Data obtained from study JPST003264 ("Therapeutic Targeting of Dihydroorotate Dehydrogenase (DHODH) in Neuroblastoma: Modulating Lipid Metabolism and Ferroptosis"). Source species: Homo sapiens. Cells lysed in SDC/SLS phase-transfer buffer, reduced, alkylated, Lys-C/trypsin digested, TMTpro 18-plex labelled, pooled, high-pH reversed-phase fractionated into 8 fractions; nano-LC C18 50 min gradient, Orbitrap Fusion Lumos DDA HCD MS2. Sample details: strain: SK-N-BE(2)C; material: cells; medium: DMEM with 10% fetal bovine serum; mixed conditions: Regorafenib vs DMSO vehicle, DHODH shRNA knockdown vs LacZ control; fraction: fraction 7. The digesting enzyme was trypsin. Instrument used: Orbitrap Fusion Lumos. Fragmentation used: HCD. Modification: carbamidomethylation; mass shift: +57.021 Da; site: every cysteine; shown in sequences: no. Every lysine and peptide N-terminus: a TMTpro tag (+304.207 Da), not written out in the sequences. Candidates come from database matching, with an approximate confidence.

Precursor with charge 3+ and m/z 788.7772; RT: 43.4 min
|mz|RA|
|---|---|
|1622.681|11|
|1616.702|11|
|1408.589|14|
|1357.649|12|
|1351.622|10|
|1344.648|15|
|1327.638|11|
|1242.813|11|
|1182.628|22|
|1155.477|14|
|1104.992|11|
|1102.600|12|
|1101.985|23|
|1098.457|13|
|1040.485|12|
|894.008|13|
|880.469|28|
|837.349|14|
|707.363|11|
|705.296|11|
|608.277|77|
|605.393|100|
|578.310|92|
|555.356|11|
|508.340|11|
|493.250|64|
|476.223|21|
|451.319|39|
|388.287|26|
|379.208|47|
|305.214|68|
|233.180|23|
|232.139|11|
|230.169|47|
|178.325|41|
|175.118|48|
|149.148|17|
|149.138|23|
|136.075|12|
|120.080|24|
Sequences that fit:
  GTDPSYDSSLKPGK (0.90)
Modifications: only the fixed ones
Calculated mass: 2363.3154 Da
Precursor mass error: -2.4 ppm
Intensity explained: 36%
Backbone bonds with an ion: 6 of 13
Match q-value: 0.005
Protein: Roquin-1 (RC3H1, Q5TC82)
Location: 511-524
Observed mass: 2363.310 Da
Fragment matches: imm Y = 136.075 | cleaved tag = 305.214 | y1 = 451.319 | y2 = 508.340 | b3 = 578.310 | y3 = 605.393 | b11^2 = 880.469 | y11^2 = 894.008 | b7 = 1040.485 | b10 = 1327.638